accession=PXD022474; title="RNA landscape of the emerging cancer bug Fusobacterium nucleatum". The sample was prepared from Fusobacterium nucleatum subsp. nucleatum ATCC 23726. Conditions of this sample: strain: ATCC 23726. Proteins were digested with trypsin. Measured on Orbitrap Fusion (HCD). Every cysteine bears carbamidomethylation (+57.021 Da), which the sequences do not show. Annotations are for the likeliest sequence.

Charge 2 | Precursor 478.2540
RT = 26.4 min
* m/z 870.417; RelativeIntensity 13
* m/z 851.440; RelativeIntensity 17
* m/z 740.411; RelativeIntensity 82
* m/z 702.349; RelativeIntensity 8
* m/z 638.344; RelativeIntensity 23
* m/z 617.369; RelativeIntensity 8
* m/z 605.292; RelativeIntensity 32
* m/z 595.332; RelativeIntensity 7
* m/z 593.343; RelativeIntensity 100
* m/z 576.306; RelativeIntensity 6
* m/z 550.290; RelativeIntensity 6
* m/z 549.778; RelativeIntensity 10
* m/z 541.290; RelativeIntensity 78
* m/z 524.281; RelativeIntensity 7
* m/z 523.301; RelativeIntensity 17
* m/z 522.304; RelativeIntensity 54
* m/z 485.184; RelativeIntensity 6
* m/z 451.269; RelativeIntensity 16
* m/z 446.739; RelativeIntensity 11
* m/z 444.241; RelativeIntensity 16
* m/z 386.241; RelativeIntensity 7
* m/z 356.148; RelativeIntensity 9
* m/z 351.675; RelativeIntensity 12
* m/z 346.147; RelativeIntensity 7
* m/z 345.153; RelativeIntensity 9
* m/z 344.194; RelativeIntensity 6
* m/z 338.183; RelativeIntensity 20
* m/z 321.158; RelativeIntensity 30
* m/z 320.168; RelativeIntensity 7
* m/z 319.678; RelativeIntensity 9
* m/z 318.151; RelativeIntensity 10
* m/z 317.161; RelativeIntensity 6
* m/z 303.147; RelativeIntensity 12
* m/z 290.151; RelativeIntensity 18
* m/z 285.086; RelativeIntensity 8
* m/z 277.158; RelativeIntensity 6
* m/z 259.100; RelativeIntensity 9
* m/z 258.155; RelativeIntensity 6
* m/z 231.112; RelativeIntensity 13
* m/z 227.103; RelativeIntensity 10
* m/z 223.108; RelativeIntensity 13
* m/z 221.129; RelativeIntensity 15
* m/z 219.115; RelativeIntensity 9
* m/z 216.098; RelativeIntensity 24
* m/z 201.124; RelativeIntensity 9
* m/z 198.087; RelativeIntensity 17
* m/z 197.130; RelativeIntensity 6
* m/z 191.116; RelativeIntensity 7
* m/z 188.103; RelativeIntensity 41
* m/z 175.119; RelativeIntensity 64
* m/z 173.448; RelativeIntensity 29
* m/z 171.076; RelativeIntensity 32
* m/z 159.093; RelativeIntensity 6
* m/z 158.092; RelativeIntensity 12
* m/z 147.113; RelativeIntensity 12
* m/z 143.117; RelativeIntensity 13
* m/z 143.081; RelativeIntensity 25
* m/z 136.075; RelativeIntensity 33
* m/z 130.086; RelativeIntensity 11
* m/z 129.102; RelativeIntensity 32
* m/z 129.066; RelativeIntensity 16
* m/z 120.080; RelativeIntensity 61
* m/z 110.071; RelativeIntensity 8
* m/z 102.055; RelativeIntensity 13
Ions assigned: y1 +R (175.119), y2 +Y (338.183), y3 +I (451.269), y4 +A (522.304), y5 +A (593.343), y6 +F (740.411), b2 +NT (216.098), y1-NH3 (158.092), y2-NH3 (321.158), b2-H2O (198.087), b3-H2O (345.153), a2 (188.103), internal-AA (143.081), internal-FA-CO (191.116), internal-FA (219.115), internal-IY (277.158), internal-FAA (290.151), imm F (120.080), imm Y (136.075)
Matches:
1) NTFAAIYR (almost certain, 99%)
Modifications: none
Chemical formula: C44H66N12O12
Matched intensity: 51%
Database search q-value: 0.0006
Protein: Oligopeptidase F (pepF, D5REC7)
Residues whose order the peaks leave open: N1-T2